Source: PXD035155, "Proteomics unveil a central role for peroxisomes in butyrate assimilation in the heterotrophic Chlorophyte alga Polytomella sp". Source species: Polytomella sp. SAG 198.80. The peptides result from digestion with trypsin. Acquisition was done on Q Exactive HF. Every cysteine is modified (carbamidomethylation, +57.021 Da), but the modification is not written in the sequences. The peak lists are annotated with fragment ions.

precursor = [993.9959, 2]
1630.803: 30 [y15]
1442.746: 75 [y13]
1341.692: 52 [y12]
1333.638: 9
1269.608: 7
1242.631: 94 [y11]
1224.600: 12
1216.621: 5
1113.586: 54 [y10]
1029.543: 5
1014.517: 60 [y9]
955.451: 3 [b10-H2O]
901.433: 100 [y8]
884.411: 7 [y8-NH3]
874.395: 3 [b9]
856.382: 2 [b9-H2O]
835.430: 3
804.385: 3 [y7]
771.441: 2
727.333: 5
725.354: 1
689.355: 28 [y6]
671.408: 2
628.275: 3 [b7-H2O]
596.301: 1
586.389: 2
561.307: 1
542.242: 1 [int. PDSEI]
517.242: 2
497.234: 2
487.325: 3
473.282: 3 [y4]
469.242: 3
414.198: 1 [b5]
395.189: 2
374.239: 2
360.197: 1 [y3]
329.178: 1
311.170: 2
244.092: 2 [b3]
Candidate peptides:
1. ADGLGMTVEVLPDSEIANR	99%
Modified residues: none
Calculated monoisotopic mass: 1985.9728 Da
Precursor mass error: +2.2 ppm
Intensity explained: 88%
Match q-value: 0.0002
Source protein: Glycine cleavage system P-protein N-terminal domain-containing protein (PPAR00522_LOCUS19934, A0A7S0VS26)
Location: 284-302